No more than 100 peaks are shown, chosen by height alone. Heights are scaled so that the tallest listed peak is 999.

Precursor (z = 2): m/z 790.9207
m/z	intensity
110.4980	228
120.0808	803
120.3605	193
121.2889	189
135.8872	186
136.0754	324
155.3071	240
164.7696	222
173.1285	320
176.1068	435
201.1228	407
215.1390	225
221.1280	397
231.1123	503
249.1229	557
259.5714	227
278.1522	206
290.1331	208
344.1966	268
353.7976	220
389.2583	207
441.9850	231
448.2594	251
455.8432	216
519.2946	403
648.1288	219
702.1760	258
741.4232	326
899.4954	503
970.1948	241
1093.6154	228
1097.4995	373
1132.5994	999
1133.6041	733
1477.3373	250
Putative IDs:
1. FTISPSTTQVAGIMK: fairly confident
Calculated mass: 1579.8280 Da | Explained intensity: 45% | Bond coverage: 5 of 14 | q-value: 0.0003 | Protein match: F-actin-capping protein subunit alpha (CAPZA2, A0A671V8Q1) | Residues: 195-209 | Observed mass: 1579.827 Da | Order not fixed by the main ion series: F1-T2, I3-S4, P5-V10, G12-I13, M14-K15
Matched peaks: 120.0808 is imm. F | 221.1280 is a2 | 231.1123 is b2-H2O | 249.1229 is b2 | 278.1522 is y2 | 290.1331 is internal-STT | 344.1966 is b3-H2O | 448.2594 is y4 | 519.2946 is y5 | 1132.5994 is y11 | 1133.6041 is y11 isotope

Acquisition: Sample species: Sparus aurata. Experimental condition: material: skin mucus; treatment: hypoxia. The peptides come from proteins digested with trypsin. For these measurements the instrument was Q Exactive.